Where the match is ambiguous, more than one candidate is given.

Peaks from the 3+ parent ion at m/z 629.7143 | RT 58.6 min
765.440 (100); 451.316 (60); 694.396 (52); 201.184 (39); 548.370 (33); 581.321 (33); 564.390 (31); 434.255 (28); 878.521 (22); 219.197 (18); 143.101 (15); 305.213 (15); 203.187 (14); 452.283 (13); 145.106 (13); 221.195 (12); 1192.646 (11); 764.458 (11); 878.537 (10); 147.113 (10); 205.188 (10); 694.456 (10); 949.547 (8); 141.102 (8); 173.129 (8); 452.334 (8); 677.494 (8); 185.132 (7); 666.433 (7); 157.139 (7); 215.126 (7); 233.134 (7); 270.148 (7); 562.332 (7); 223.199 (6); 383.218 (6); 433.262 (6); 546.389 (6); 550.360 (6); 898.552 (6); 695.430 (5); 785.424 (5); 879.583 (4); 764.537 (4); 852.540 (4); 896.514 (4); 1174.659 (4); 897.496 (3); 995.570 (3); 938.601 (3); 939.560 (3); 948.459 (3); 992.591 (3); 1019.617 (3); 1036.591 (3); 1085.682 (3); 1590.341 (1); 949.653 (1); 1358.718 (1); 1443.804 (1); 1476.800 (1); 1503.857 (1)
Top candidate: [iTRAQ8plex]-EFLALASSSLLK[iTRAQ8plex] - near certain, 99%
PTMs: an iTRAQ 8-plex tag on the N-terminus and an iTRAQ 8-plex tag on K12
Formula: C73[13C]14H147N19[15N]2O24
Intensity explained: 46%
Source protein: Nck-associated protein 1 (NCKAP1, Q9Y2A7)
Location: 1057-1068
Order taken from the database: none
Peak assignments: 305.213: cleaved tag, 434.255: b1, 451.316: y1, 546.389: y2-H2O, 581.321: b2, 677.494: y3, 694.396: b3, 765.440: b4, 878.521: b5, 938.601: y6, 992.591: y7-NH3, 1036.591: b7, 1192.646: b9-H2O

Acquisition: The material is from Homo sapiens. Conditions of this sample: strain: Calu-3; material: cells. The proteins underwent trypsin digestion. Source instrument: TripleTOF 5600.